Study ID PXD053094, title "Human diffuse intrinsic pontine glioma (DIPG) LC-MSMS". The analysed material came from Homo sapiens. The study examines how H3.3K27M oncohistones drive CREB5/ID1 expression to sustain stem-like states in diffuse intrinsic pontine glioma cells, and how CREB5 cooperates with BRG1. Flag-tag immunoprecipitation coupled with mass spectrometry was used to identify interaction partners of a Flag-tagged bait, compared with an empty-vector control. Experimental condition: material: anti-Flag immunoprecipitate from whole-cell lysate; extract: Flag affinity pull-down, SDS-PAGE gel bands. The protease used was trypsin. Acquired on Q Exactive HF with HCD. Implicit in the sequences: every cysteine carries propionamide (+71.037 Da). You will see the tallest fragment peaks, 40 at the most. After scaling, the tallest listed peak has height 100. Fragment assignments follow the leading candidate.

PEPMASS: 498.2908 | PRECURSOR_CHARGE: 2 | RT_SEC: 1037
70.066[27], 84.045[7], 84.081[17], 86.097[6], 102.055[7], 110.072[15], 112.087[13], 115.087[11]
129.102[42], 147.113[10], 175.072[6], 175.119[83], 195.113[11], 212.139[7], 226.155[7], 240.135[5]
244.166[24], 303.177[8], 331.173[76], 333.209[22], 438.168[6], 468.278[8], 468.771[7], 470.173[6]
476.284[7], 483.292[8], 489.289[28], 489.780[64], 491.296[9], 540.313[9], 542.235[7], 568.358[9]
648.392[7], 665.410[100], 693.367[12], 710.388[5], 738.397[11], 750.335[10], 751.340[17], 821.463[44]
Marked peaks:
175.119,y(1)
568.358,y(5)
665.410,y(6)
333.209,y(6)^2
175.072,b(2)
331.173,b(3)
693.367,b(7)
821.463,b(8)
303.177,a(3)
489.289,precursor-18^2
489.780,precursor-17^2
195.113,int(PP)
491.296,int(PPPAK)
70.066,Imm-P
84.081,Imm-K-17
112.087,Imm-R-17
Ranked matches:
- SSRPPPAKR | 0.98
Chemical formula: C42H74N16O12
Calculated monoisotopic mass: 994.5672 Da
Mass error: -0.2 ppm
Cleavages seen: 5 of 8
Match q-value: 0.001
From protein: 28S rRNA (cytosine(4447)-C(5))-methyltransferase (NOP2, P46087)
Location: 790-798
Residues whose order the peaks leave open: P5-A7